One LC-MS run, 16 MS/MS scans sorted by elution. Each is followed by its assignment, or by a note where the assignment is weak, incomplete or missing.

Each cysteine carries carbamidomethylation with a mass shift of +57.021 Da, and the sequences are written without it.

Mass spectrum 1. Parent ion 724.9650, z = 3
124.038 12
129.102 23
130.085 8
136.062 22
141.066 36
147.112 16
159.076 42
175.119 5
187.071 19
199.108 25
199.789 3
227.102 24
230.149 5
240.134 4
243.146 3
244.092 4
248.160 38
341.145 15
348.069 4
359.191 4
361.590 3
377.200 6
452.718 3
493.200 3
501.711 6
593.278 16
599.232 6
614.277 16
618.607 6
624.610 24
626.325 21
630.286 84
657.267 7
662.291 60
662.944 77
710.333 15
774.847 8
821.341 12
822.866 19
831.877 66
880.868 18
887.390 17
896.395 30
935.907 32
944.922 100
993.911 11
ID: GEPENEEKEENKS(ph)SEETK (confidence 80%); or GEPENEEKEENKSS(ph)EETK (confidence 15%)
Peak labels (best match): y1-H2O 129.102, y1-NH3 130.085, y1 147.112, a2 159.076, b2 187.071, int EP-CO 199.108, int EP 227.102, y2-H2O 230.149, int NK 243.146, int EN 244.092, y2 248.160, int PEN 341.145, y3-H2O 359.191, y3 377.200, y8-H3PO4^2 452.718, y8-NH3^2 493.200, y8^2 501.711, y5 593.278, int PENEE 599.232, y6-H3PO4 662.291, y16^3 662.944, y12-H3PO4^2 710.333, y13-H3PO4^2 774.847, y14-H3PO4^2 831.877, y14^2 880.868, y15-H3PO4^2 896.395, y16-H3PO4^2 944.922, y16^2 993.911

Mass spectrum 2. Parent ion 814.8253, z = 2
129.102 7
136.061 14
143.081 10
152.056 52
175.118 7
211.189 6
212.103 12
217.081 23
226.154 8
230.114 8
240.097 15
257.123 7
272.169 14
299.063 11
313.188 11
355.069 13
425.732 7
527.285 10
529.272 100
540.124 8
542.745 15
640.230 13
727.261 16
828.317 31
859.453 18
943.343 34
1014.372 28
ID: AASEQQADTSGGDS(ph)PK (confidence 99%)
Formula: C60H98N19O32P
Intensity explained: 36%
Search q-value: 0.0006
Peak labels: y1-H2O 129.102, b2 143.081, b3-H2O 212.103, y2-H2O 226.154, b3 230.114, y3-H3PO4 313.188, y6 640.230, y7 727.261, y8 828.317, y9 943.343, y10 1014.372

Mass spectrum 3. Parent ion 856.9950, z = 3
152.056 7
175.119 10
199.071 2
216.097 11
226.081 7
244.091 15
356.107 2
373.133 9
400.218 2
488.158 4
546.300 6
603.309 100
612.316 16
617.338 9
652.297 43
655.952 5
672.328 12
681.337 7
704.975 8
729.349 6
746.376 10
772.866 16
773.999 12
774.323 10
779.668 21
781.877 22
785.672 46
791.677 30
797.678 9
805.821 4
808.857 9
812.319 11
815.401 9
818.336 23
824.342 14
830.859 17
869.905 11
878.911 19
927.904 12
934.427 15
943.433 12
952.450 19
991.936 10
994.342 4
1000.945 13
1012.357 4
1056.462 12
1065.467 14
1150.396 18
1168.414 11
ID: NEEDEGHSNSS(ph)PRHS(ph)EAATAQR (confidence 90%)
Formula: C93H147N35O47P2
Intensity explained: 45%
Peak labels: y1 175.119, a2 216.097, b2-H2O 226.081, b2 244.091, b3-NH3 356.107, b3 373.133, b4 488.158, y5 546.300, y11-H3PO4^2 603.309, y6 617.338, y11^2 652.297, y7-NH3 729.349, y7 746.376, y8-H3PO4 815.401, prec-H3PO4^3 824.342, y15-H3PO4^2 830.859, y17-H3PO4^2 927.904, y9-H3PO4 952.450, b9-H2O 994.342, b9 1012.357, b11-H3PO4 1168.414

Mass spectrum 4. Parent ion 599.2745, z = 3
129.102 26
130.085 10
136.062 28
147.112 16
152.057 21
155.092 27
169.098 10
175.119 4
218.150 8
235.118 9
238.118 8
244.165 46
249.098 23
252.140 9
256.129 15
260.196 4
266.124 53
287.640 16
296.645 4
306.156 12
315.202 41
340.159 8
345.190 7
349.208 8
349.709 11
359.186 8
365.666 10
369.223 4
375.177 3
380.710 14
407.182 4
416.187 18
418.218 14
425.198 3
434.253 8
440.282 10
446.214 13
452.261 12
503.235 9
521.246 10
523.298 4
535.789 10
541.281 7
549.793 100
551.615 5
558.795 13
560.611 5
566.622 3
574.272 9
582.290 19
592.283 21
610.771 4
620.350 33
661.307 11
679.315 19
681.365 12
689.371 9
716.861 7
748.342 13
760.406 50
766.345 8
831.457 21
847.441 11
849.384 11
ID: HQPASASSTAAS(ph)PAHPAK (confidence 99%)
Formula: C72H115N24O28P
Intensity explained: 54%
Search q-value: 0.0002
Peak labels: y1-H2O 129.102, y1-NH3 130.085, y1 147.112, int PA 169.098, y2 218.150, int HP 235.118, int PAS-H2O 238.118, b2-NH3 249.098, int PAS 256.129, b2 266.124, b6-H2O^2 287.640, b6^2 296.645, int PAH 306.156, y3 315.202, b7^2 340.159, y7-H3PO4^2 345.190, y8-H3PO4^2 380.710, b9-H2O^2 425.198, y4-H2O 434.253, y4 452.261, b5-H2O 503.235, b5 521.246, y5 523.298, prec-H3PO4^3 566.622, b6-H2O 574.272, b6 592.283, y6 620.350, b7-H2O 661.307, b7 679.315, y7-H3PO4 689.371, y16-H3PO4^2 716.861, b8-H2O 748.342, y8-H3PO4 760.406, b8 766.345, b9-H2O 849.384

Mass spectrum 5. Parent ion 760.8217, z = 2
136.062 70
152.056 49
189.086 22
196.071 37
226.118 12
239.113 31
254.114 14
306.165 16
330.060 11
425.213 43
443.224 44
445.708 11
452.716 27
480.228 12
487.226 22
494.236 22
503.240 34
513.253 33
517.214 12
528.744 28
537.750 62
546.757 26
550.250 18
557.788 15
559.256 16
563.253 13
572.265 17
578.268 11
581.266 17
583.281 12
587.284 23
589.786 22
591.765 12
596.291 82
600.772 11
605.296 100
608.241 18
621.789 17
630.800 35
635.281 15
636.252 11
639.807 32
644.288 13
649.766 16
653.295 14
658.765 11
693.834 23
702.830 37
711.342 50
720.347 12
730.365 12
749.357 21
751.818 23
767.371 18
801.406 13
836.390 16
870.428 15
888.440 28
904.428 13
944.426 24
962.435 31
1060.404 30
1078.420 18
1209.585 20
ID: GSS(ph)PSHSATSVHTSV (confidence 95%)
Formula: C58H94N19O27P
Intensity explained: 38%
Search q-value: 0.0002
Peak labels: y3 306.165, y4-H2O 425.213, y4 443.224, y10^2 513.253, b12-H3PO4^2 559.256, int PSHSAT 581.266, y12-H2O^2 596.291, y12^2 605.296, b12^2 608.241, y13-H3PO4^2 639.807, b13-H2O^2 649.766, b14-H3PO4^2 653.295, b13^2 658.765, y7 730.365, prec-H2O^2 751.818, y8 801.406, y9-H2O 870.428, y9 888.440, b11-H2O 1060.404, b11 1078.420, y12 1209.585

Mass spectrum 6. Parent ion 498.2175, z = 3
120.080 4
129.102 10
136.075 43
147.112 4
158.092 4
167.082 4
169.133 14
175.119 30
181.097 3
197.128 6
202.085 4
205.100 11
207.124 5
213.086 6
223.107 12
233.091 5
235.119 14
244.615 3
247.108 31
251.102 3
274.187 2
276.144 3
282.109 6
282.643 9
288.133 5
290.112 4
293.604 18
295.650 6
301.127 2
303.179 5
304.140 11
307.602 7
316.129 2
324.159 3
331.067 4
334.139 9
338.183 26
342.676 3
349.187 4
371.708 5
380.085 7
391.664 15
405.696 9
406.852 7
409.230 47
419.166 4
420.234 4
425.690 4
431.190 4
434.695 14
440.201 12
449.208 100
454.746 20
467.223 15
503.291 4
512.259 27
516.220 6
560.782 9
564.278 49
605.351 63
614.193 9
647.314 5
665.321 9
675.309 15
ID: (pyro)-QYPDS(ph)PHPVPHR (confidence 90%)
Formula: C64H90N19O21P
Intensity explained: 39%
Peak labels: Y immonium 136.075, y1-NH3 158.092, y1 175.119, a2 247.108, y5^2 303.179, y6^2 371.708, int PDS(ph) 380.085, y10^3 406.852, y3 409.230, y7^2 420.234, y8-H3PO4^2 454.746, y9-H3PO4^2 512.259, y10-H3PO4^2 560.782, y5 605.351, int PDS(ph)PH 614.193

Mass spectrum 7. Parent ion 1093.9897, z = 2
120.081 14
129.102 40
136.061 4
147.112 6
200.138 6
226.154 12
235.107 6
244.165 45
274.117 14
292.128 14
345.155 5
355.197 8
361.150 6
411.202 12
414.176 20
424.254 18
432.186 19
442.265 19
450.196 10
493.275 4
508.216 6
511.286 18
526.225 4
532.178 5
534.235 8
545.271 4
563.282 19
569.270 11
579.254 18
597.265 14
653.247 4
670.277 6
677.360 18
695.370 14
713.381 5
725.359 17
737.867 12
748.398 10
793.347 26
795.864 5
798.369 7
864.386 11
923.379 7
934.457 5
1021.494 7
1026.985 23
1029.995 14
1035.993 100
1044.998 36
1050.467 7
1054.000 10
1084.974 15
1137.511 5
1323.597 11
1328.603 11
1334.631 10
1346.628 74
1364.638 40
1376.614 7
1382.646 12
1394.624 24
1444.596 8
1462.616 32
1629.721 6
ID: FSGFSAKPNNSGEAPSS(ph)PTPK (confidence 85%); or FSGFSAKPNNSGEAPS(ph)SPTPK (confidence 5%)
Formula: C92H140N25O35P
Intensity explained: 52%
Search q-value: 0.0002
Peak labels (best match): F immonium 120.081, y1-H2O 129.102, y1 147.112, int AK 200.138, y2-H2O 226.154, b2 235.107, y2 244.165, b3-H2O 274.117, b3 292.128, y4-H2O 424.254, y4 442.265, b5-H2O 508.216, y5-H3PO4 511.286, b5 526.225, b11^2 569.270, b6-H2O 579.254, b6 597.265, y7-H3PO4 695.370, b7 725.359, y7 793.347, y15^2 795.864, y8 864.386, prec-H3PO4^2 1044.998, prec-H2O^2 1084.974, b13 1323.597, y14-H3PO4 1364.638, b14-H2O 1376.614, b14 1394.624, y14-H2O 1444.596, y14 1462.616

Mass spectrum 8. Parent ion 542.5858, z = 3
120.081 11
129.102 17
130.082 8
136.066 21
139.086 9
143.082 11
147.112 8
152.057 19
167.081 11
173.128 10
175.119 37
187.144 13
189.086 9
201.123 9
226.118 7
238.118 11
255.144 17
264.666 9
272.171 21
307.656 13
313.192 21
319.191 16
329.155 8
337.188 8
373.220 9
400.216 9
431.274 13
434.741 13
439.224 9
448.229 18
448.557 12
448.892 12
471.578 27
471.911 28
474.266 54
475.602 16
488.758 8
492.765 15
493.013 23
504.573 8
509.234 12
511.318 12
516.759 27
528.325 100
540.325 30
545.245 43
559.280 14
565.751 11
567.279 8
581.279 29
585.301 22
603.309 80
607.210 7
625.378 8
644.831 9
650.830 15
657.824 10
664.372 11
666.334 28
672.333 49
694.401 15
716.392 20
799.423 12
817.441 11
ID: STT(ph)PGTPSTIETTPR (confidence 55%); or STTPGT(ph)PSTIETTPR (confidence 35%)
Peak labels (best match): y1 175.119, b2 189.086, y2-NH3 255.144, y2 272.171, y3 373.220, y7-H2O^2 400.216, y4 474.266, y5-H2O 585.301, y5 603.309, b6-H2O 607.210, y6 716.392, y7-H2O 799.423, y7 817.441

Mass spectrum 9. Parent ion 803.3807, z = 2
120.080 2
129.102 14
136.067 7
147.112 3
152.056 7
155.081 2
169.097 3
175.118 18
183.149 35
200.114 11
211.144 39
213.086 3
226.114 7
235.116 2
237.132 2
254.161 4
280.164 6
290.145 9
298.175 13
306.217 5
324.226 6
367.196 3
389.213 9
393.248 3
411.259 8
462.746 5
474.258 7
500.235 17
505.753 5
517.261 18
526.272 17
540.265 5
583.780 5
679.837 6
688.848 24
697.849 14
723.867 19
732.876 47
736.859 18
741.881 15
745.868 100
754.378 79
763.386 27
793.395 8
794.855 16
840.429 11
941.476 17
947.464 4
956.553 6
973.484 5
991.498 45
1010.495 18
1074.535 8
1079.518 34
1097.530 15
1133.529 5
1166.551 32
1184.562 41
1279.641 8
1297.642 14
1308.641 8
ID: LPISSS(ph)TSNLHVDR (confidence 90%)
Formula: C64H109N20O26P
Intensity explained: 32%
Peak labels: y1 175.118, a2 183.149, b2 211.144, int PIS-H2O 280.164, y2 290.145, int PIS 298.175, b3-H2O 306.217, b3 324.226, y3 389.213, b4-H2O 393.248, b4 411.259, y9-H3PO4^2 505.753, y4 526.272, y13-H3PO4^2 697.849, y7 840.429, y8 941.476, y9-H3PO4 1010.495, y10-H3PO4 1097.530, y11-H3PO4 1184.562, y12-H3PO4 1297.642

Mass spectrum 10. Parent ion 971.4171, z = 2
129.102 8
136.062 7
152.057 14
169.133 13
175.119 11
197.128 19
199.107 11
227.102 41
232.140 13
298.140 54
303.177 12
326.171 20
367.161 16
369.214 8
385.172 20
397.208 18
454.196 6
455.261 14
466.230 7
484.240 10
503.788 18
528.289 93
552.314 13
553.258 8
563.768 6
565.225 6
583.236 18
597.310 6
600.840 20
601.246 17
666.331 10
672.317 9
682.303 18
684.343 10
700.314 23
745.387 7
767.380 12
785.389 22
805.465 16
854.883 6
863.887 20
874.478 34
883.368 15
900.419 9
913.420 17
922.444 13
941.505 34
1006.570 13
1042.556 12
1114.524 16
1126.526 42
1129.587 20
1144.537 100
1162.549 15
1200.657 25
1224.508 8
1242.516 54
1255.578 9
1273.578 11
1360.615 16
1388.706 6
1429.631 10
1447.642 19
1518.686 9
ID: VPEASSEPFDTSS(ph)PQAGR (confidence 95%)
Formula: C78H121N22O34P
Intensity explained: 59%
Peak labels: a2 169.133, y1 175.119, b2 197.128, int PE-CO 199.107, int PE 227.102, y2 232.140, int PEA 298.140, y3 303.177, b3 326.171, a4 369.214, int PEAS 385.172, b4 397.208, b5-H2O 466.230, b5 484.240, y5 528.289, b6-H2O 553.258, y6-H3PO4 597.310, int PEASSE 601.246, a7 672.317, b7-H2O 682.303, y7-H3PO4 684.343, b7 700.314, y8-H3PO4 785.389, y8 883.368, y9-H3PO4 900.419, y11-H3PO4 1144.537, y11-H2O 1224.508, y11 1242.516, y12-H3PO4 1273.578, y13-H3PO4 1360.615, y14-H3PO4 1447.642, y15-H3PO4 1518.686

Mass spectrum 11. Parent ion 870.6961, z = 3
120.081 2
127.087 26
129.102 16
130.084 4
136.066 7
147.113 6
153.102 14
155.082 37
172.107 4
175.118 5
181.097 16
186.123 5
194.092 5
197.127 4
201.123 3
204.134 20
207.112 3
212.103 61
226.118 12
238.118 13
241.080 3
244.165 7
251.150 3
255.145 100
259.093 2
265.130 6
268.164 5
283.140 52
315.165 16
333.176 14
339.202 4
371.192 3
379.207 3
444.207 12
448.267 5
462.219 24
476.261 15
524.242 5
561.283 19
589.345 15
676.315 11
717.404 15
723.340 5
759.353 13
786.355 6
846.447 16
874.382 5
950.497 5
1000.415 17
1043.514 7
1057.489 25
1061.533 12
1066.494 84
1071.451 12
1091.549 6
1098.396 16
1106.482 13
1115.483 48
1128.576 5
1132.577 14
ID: GPGAPGLAHLQESQAGS(ph)DT(ph)DVEEGK (confidence 80%); or GPGAPGLAHLQES(ph)QAGSDT(ph)DVEEGK (confidence 15%)
Peak labels (best match): a2 127.087, y1-H2O 129.102, y1-NH3 130.084, y1 147.113, b2 155.082, y2-H2O 186.123, b3-H2O 194.092, y2 204.134, b3 212.103, int PGA 226.118, int EE-H2O 241.080, int HL 251.150, a4 255.145, int EE 259.093, b4-H2O 265.130, int PGL 268.164, b4 283.140, y3-H2O 315.165, y3 333.176, int APGL 339.202, int LQE 371.192, int HLQ 379.207, y4-H2O 444.207, y4 462.219, int PGLAH 476.261, y5 561.283, int PGLAHL 589.345, y6 676.315, y7-H3PO4 759.353, y8-H3PO4 874.382, y10-H3PO4 1098.396, y21-H3PO4^2 1115.483, b12 1128.576

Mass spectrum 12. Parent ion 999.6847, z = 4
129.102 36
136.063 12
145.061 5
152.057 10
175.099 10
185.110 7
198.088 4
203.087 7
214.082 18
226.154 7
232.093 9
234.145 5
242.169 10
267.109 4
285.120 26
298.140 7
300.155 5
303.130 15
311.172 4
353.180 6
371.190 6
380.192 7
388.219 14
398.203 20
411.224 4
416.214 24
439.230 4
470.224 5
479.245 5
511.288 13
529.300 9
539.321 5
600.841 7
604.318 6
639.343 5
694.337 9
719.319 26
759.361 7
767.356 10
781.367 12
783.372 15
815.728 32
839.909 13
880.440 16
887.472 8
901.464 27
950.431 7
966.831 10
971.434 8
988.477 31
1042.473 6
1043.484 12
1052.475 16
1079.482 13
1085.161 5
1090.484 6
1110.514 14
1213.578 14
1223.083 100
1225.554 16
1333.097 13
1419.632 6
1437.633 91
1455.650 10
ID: SGSALLQSQS(ph)S(ph)TEDPKDEPAELKPDSEDLSSQSSASK (confidence 25%); or SGSALLQS(ph)QSS(ph)TEDPKDEPAELKPDSEDLSSQSSASK (confidence 15%); or SGSALLQS(ph)QS(ph)STEDPKDEPAELKPDSEDLSSQSSASK (confidence 15%); or SGSALLQSQS(ph)ST(ph)EDPKDEPAELKPDSEDLSSQSSASK (confidence 10%)
Peak labels (best match): y1-H2O 129.102, b2 145.061, b3-H2O 214.082, int PK 226.154, b3 232.093, y2 234.145, b4-H2O 285.120, int EPA 298.140, b4 303.130, a5 388.219, b5-H2O 398.203, int PAEL 411.224, b5 416.214, int EDPK 470.224, y5 479.245, b6-H2O 511.288, b6 529.300, int PAELK 539.321, b7-H2O 639.343, y7 694.337, y14^2 719.319, y8 781.367, y15^2 783.372, y23^3 815.728, y16^2 839.909, y19^2 988.477, y21^2 1110.514, y23^2 1223.083, y12 1225.554, y14-H2O 1419.632, y14 1437.633

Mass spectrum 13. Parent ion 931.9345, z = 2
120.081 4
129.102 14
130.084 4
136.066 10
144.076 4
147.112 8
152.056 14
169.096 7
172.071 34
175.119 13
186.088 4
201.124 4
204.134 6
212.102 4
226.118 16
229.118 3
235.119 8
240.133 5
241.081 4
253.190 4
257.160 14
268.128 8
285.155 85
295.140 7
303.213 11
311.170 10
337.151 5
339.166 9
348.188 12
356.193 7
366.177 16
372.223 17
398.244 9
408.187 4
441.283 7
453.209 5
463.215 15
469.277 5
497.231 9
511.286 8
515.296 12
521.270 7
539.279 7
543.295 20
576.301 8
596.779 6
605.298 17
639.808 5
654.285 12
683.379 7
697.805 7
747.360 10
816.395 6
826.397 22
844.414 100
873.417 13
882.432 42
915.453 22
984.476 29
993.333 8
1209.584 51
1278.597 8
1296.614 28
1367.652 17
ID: NGILASPQS(ph)APGNLDNSK (confidence 99%)
Formula: C74H124N23O31P
Intensity explained: 64%
Peak labels: y1-H2O 129.102, y1-NH3 130.084, a2 144.076, y1 147.112, int AP 169.096, b2 172.071, int LD-CO 201.124, int PQ 226.118, int LD 229.118, a3 257.160, b3-NH3 268.128, b3 285.155, y3 348.188, b4 398.244, a5 441.283, y4 463.215, b5 469.277, b6-NH3 539.279, y5 576.301, y12-H3PO4^2 605.298, y12^2 654.285, y13^2 697.805, y7 747.360, y8-H2O 826.397, y8 844.414, y9 915.453, y10-H3PO4 984.476, y12-H3PO4 1209.584, y13-H3PO4 1296.614, y14-H3PO4 1367.652

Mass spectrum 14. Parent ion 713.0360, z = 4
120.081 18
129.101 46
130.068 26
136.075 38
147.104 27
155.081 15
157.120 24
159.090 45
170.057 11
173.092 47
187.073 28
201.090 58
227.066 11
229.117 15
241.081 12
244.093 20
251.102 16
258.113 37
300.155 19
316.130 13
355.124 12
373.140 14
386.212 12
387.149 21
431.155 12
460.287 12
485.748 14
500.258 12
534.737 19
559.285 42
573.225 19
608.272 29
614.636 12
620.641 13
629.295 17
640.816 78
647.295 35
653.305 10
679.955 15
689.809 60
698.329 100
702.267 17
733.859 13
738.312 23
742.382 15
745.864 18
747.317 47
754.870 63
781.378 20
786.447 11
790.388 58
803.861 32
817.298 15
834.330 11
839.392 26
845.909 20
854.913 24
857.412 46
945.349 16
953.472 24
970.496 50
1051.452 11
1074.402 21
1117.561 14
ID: AEGEWEDQEALDYFS(ph)DKES(ph)GKQK (confidence 98%)
Formula: C116H171N29O51P2
Intensity explained: 41%
Peak labels: F immonium 120.081, y1-H2O 129.101, Y immonium 136.075, W immonium 159.090, a2 173.092, b2 201.090, b3 258.113, int ALD 300.155, b4 387.149, int WED 431.155, y4 460.287, y9-H3PO4^2 534.737, b5 573.225, y10-H3PO4^2 608.272, y11-H3PO4^2 689.809, b6 702.267, y6-H2O 738.312, y12-H3PO4^2 747.317, y7-H3PO4 786.447, y13-H3PO4^2 803.861, b7 817.298, y14-H3PO4^2 839.392, b8 945.349, b9 1074.402

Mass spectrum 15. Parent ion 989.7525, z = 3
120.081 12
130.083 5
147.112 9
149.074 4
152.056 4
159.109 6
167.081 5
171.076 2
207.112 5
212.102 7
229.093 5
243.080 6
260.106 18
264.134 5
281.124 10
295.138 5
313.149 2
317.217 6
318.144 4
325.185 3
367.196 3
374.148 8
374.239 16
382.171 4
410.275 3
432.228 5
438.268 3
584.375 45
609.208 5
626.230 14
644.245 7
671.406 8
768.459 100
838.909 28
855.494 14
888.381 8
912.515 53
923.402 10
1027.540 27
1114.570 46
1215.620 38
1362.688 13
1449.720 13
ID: MQNNSS(ph)PSIS(ph)PNTSFTSDGSPSPLGGIK (confidence 60%); or MQNNS(ph)SPSIS(ph)PNTSFTSDGSPSPLGGIK (confidence 20%); or MQNNSSPS(ph)IS(ph)PNTSFTSDGSPSPLGGIK (confidence 10%); or MQNNSS(ph)PS(ph)ISPNTSFTSDGSPSPLGGIK (confidence 5%)
Peak labels (best match): F immonium 120.081, y1 147.112, int PN 212.102, int NN 229.093, b2-NH3 243.080, b2 260.106, int PNT-H2O 295.138, int PNT 313.149, y3 317.217, int PLGG 325.185, b3 374.148, y4 374.239, int PLGGI 438.268, y6 584.375, b6-H3PO4 644.245, y7 671.406, y8 768.459, y9 855.494, y10 912.515, y11 1027.540, y12 1114.570, y13 1215.620, y14 1362.688, y15 1449.720

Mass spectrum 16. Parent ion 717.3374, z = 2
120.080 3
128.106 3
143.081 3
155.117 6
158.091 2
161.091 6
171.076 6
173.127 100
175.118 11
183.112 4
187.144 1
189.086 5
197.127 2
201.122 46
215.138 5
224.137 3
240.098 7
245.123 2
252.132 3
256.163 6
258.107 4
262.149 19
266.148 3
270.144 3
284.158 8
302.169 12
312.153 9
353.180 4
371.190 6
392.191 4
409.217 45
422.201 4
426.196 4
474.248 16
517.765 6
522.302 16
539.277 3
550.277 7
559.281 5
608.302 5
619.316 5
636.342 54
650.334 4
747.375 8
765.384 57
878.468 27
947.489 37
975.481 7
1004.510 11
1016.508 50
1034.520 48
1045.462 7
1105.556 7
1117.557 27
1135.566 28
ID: SLTSS(ph)LENIFSR (confidence 99%)
Formula: C58H97N16O24P
Intensity explained: 76%
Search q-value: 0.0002
Peak labels: F immonium 120.080, y1-NH3 158.091, int TS-CO 161.091, int TS-H2O 171.076, a2 173.127, y1 175.118, b2-H2O 183.112, int LT-CO 187.144, int TS 189.086, int LT-H2O 197.127, b2 201.122, int LT 215.138, y2-NH3 245.123, y2 262.149, b3-H2O 284.158, b3 302.169, b4-H2O 371.190, y3-NH3 392.191, y3 409.217, y8-H3PO4^2 474.248, y9-H3PO4^2 517.765, y4 522.302, y5-NH3 619.316, y5 636.342, y6-H2O 747.375, y6 765.384, y7 878.468, y8-H3PO4 947.489, y9-H3PO4 1034.520, y8 1045.462, y10-H3PO4 1135.566

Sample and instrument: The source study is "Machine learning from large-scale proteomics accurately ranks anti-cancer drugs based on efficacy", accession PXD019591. The origin of the sample is Homo sapiens. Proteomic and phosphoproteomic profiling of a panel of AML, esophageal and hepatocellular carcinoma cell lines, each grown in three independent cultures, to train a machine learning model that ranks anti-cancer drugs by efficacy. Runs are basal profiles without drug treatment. Recorded for this sample: material: cancer cell line. enzyme=trypsin. The peptides were measured on Q Exactive Plus.